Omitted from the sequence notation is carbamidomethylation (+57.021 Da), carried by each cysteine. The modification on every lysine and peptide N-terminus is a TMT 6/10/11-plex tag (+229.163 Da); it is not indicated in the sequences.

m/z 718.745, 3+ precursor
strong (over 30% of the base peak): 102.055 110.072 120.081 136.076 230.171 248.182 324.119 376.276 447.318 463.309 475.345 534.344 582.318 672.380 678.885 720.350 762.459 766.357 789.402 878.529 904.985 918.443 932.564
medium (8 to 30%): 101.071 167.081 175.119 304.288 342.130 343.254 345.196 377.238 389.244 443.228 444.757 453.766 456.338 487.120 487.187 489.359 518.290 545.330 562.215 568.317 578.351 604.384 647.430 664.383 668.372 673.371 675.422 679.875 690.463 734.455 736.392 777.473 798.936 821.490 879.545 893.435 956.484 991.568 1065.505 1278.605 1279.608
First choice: ILPHSEEQLGSSLASK
Estimated probability: 99%
Runners-up: none
Mods: only the fixed ones; Elemental formula: C89[13C]8H162N22[15N]2O30; Calculated mass: 2153.2098 Da; Bonds covered: 12 of 15; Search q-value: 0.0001; Neutral mass: 2153.213 Da
Fragment annotation: y1 (376.28), whole tag (230.17), b8++ (582.32), y3 (534.34), imm(H) (110.07), y2 (463.31), imm(E) (102.06), b7++ (518.29), b2 (456.34), b5 (777.47), y4 (647.43), y6 (821.49), y5 (734.46), b6++ (453.77), b5++ (389.24), imm(Q) (101.07), b1 (343.25), b6-H2O++ (444.76)

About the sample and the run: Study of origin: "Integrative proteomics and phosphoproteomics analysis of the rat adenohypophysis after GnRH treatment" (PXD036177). Biological source: Rattus norvegicus. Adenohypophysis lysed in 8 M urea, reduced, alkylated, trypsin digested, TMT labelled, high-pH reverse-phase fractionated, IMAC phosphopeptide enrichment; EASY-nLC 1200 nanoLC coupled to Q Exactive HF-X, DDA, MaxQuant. Conditions of this sample: material: adenohypophysis; multiplexed conditions: negative control and GnRH (gonadorelin) treated. Digestion protease: trypsin. These are HCD spectra.